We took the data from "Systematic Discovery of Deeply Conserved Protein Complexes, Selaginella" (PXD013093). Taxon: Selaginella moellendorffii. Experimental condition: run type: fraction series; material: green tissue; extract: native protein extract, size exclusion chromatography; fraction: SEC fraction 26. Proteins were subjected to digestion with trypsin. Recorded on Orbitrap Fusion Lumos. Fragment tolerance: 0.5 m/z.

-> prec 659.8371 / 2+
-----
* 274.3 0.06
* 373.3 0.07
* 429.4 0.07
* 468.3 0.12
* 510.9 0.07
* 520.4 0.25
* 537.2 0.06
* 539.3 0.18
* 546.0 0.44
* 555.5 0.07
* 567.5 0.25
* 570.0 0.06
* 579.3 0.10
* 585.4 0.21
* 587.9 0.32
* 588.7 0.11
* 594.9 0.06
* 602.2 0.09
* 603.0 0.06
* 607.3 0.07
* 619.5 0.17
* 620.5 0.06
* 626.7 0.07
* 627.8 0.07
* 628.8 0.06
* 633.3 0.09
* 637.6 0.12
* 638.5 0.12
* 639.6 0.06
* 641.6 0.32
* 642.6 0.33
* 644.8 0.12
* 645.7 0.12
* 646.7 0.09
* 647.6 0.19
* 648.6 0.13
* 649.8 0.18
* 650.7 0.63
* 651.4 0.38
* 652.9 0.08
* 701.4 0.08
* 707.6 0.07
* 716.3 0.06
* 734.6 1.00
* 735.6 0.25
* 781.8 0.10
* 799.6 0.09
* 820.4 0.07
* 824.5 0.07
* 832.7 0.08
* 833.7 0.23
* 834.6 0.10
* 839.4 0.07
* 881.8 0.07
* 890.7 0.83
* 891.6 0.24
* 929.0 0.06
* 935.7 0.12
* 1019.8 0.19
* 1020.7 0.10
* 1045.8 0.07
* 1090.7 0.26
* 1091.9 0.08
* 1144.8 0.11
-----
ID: EVAEGVDVM[Oxidation]VVR, probability 99%
Modified residues: oxidation on M9; Precursor error: -0.2 ppm; Share of listed intensity explained: 56%
Assigned peaks: 274.3 = y2, 373.3 = y3, 429.4 = b4, 468.3 = b5-H2O, 520.4 = y4, 546.0 = y10++, 567.5 = b6-H2O, 585.4 = b6, 619.5 = y5, 620.5 = y5 isotope, 650.7 = p-H2O++, 734.6 = y6, 735.6 = y6 isotope, 799.6 = b8, 833.7 = y7, 834.6 = y7 isotope, 890.7 = y8, 891.6 = y8 isotope, 1019.8 = y9, 1020.7 = y9 isotope, 1045.8 = b10, 1090.7 = y10, 1091.9 = y10 isotope, 1144.8 = b11